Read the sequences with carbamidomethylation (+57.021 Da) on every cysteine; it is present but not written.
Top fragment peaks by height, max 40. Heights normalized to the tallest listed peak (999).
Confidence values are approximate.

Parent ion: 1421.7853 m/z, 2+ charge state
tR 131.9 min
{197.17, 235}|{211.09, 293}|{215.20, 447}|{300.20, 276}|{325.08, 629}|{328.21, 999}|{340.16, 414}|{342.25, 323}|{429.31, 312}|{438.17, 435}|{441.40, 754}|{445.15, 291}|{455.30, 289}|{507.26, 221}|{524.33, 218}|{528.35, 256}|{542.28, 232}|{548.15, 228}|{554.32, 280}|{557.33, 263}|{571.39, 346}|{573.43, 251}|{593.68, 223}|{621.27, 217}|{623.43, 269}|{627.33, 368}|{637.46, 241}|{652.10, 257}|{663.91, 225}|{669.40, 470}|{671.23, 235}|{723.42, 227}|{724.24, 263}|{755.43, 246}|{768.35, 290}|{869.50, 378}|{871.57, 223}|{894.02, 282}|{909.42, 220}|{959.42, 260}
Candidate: DVLLLDVTPLSLGIETM[Oxidation]GGVMTPLITK (about even, 60%) or DVLLLDVTPLSLGIETMGGVM[Oxidation]TPLITK (less likely, 25%)
Positional isomers that this scan does not fully resolve.
Peak identities under the best match: b2-18 (197.17), b2 (215.20), a3 (300.20), b3 (328.21), b4 (441.40), b5 (554.32), y5 (571.39), b6 (669.40), b7 (768.35), b8 (869.50), y9 (959.42)

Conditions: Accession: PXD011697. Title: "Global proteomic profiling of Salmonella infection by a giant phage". The sample was sourced from Salmonella phage SPN3US. The sample: material: cells; medium: M9CA medium with glucose. Digestion was done with trypsin. MS used: Orbitrap Fusion Lumos. Fragment m/z values are accurate only to about 0.5.